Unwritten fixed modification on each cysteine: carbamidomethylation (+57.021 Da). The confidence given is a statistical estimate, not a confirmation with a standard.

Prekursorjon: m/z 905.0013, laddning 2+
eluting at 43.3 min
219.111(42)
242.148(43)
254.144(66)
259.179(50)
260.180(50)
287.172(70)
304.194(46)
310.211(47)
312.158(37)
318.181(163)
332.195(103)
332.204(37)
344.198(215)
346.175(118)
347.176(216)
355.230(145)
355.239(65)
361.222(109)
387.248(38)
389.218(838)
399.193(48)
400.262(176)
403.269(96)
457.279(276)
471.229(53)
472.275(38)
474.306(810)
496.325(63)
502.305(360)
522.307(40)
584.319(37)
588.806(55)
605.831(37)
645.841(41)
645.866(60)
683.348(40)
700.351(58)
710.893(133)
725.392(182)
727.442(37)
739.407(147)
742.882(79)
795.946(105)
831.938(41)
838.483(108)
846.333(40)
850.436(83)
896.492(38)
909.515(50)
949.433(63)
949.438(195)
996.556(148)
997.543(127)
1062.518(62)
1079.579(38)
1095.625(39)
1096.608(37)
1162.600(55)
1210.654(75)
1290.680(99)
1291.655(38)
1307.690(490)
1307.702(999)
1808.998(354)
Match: AFLGLPDVSALNDHLVK
Confidence: 0.99
Modified residues: none; Elemental formula: C83H133N21O24; Precursor mass error: +2.7 ppm; Explained intensity: 53%; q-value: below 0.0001; Residues the ladder does not order: A1-F2, N12-D13, H14-V16
Peak identities:
| m/z | ion |
|---|---|
| 219.11 | b2 |
| 312.16 | int. PDV |
| 318.18 | int. FLG |
| 332.20 | b3 |
| 361.22 | a4 |
| 389.22 | b4 |
| 474.31 | a5 |
| 496.33 | y4 |
| 502.31 | b5 |
| 605.83 | y11++ |
| 645.84 | y12-NH3++ |
| 710.89 | y13++ |
| 725.39 | y6 |
| 739.41 | y14++ |
| 795.95 | y15++ |
| 831.94 | b16++ |
| 838.48 | y7 |
| 896.49 | precursor-NH3++ |
| 909.52 | y8 |
| 996.56 | y9 |
| 1095.63 | y10 |
| 1210.65 | y11 |
| 1290.68 | y12-NH3 |
| 1307.69 | y12 |
| 1809.00 | precursor |

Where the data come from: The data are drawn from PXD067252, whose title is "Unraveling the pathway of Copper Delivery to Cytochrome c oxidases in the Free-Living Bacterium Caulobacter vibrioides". The sample was prepared from Caulobacter vibrioides NA1000. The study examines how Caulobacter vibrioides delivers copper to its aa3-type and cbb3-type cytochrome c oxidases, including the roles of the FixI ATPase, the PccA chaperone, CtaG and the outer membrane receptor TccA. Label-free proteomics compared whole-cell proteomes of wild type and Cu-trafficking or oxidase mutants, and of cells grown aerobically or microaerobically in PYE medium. Recorded for this sample: strain: NA1000; material: whole cells. Protein cleavage by trypsin. The data come from timsTOF Pro.